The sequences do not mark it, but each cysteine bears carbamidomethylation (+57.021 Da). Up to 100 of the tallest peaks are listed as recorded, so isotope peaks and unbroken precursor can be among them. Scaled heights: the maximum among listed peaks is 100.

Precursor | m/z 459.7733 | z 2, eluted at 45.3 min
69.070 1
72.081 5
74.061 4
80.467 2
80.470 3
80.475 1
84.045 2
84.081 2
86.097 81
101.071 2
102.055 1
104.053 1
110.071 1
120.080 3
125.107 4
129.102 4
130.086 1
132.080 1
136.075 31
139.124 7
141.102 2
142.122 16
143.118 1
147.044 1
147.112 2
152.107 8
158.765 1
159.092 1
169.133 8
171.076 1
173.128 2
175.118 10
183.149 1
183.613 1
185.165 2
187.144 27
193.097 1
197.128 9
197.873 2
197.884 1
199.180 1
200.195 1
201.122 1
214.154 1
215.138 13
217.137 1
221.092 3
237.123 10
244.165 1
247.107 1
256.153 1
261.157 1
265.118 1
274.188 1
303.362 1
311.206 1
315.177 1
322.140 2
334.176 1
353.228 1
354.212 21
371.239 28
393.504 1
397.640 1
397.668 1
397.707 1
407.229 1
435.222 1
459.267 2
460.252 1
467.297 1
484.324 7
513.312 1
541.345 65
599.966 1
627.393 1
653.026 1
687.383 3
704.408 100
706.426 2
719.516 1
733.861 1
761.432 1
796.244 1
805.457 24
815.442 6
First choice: LTYGLPVR, probability 0.99
Modified residues: none | Formula: C43H71N11O11 | Bonds covered: 7 of 7 | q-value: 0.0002 | Stretches of unproven order: none
Matched peaks:
immonium V 72.08
immonium T 74.06
immonium L/I 86.10
immonium Y 136.08
y1 175.12
a2 187.14
int. YG-CO 193.10
b2-H2O 197.13
b2 215.14
int. YG 221.09
int. TY-CO 237.12
int. TY-H2O 247.11
int. TY 265.12
y2 274.19
int. TYG 322.14
int. YGL 334.18
y3-H2O 353.23
y3-NH3 354.21
y3 371.24
a4 407.23
b4 435.22
y4-NH3 467.30
y4 484.32
y5 541.35
y6-NH3 687.38
y6 704.41
y7 805.46

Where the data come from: In terms of species, the sample is from Schistosoma mansoni. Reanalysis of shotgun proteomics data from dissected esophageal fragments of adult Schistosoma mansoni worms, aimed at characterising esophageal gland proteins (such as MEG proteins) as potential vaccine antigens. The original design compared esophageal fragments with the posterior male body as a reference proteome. Enzymatic digestion was performed using trypsin. Mass spectrometer: Q Exactive HF.